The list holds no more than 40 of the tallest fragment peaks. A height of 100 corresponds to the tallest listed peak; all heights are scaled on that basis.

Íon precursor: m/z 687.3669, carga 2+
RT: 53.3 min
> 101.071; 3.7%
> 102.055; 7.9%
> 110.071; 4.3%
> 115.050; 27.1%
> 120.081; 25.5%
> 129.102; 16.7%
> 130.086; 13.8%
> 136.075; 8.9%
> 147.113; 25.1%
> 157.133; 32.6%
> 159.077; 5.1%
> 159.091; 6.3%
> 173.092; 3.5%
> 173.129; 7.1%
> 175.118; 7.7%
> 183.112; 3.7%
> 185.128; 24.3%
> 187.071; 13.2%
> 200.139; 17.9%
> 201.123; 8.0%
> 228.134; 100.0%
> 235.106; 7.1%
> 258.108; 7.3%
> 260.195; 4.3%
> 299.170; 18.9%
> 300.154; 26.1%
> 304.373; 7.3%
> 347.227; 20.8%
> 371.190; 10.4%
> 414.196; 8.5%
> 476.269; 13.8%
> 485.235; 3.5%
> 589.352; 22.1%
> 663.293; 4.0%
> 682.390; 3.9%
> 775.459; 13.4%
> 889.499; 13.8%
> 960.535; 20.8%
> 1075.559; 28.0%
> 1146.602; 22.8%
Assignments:
  228.134 b2
  157.133 LA-CO internal
  1075.559 y10
  115.050 b1
  300.154 LAD internal
  147.113 y1
  185.128 LA internal
  1146.602 y11
  589.352 y5
  347.227 y3
  960.535 y9
  299.170 b3
  200.139 a2
  129.102 y1-H2O
  476.269 y4
  130.086 y1-NH3
  889.499 y8
  775.459 y7
  187.071 AD internal
  371.190 LADA internal
  414.196 b4
  201.123 SI internal
  102.055 immonium E
  258.108 ADA internal
  173.129 SI-CO internal
  159.077 AD-CO internal
  260.195 y2
  183.112 SI-H2O internal
  485.235 b5
Ranking:
1. [+43.0058]-ALADANSVLESIK [probable, 85%]
PTMs: carbamylation on the N-terminus
Chemical formula: C58H100N16O22
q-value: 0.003
Observed mass: 1372.719 Da
Order not shown by the fragments: S7-V8

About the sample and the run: The sample analysed here came from Prorocentrum donghaiense. Peptides were generated by digestion with trypsin. Peptides were fragmented with HCD and the spectra were recorded on Q Exactive HF.